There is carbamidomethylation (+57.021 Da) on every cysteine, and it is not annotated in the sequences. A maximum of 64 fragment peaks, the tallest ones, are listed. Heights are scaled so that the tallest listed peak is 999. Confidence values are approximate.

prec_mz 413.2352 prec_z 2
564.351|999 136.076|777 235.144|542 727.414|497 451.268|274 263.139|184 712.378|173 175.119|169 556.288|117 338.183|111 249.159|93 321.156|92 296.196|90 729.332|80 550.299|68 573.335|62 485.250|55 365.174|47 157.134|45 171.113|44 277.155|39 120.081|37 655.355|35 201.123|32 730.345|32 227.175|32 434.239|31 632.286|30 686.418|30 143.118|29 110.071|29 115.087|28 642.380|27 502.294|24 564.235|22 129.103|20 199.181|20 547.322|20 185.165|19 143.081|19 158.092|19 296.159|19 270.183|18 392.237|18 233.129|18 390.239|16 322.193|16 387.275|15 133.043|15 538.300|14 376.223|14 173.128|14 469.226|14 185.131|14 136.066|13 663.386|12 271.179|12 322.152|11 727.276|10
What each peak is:
120.08,imm(F)
136.08,imm(Y)
143.12,a2
158.09,y1-NH3
171.11,b2
175.12,y1
270.18,b3
321.16,y2-NH3
338.18,y2
485.25,y3
556.29,y4
655.36,y5
712.38,y6
Hits:
  LGVAFYR [secure, 99%]
PTMs: none
Molecular formula: C40H60N10O9
Monoisotopic mass: 824.4545 Da
Mass error: +1.7 ppm
Intensity explained: 31%
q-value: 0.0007
From protein: Ras-related protein Rab-7a (Rab7a, P51150)
Measured neutral mass: 824.456 Da
Residues the ladder does not order: none

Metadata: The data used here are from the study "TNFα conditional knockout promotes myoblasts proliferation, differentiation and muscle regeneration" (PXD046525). Species: Mus musculus. Sample conditions: material: primary myoblasts; genotype: floxed control (Tnf flox); time: 2 days differentiation; extract: cytoplasmic protein fraction. Digestion enzyme: trypsin. The fragmentation method was HCD, and the measurements were made on Orbitrap Exploris 480.